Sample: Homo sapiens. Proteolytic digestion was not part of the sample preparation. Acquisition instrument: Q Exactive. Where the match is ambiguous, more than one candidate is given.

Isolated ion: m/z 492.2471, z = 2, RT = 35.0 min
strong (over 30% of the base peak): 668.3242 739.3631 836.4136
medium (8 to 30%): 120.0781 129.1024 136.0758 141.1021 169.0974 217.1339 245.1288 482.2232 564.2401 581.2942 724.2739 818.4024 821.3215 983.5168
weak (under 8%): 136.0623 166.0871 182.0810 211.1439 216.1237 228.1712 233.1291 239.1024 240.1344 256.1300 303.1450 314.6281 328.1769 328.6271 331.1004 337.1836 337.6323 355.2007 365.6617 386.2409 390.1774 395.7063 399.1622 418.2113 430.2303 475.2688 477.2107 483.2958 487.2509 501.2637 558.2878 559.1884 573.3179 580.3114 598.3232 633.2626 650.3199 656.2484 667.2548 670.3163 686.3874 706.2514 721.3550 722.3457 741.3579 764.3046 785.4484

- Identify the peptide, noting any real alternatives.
  FPASVKDGY, probability 0.99

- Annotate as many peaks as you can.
  136.0758 is immonium Y, 141.1021 is internal PA-28, 169.0974 is internal PA, 182.0810 is y1, 217.1339 is a2, 228.1712 is internal VK, 239.1024 is y2, 245.1288 is b2, 256.1300 is internal PAS, 386.2409 is internal ASVK, 430.2303 is internal SVKD, 482.2232 is y4, 483.2958 is internal PASVK, 581.2942 is y5, 598.3232 is internal PASVKD, 650.3199 is y6-18, 668.3242 is y6, 721.3550 is y7-18, 739.3631 is y7, 818.4024 is y8-18, 836.4136 is y8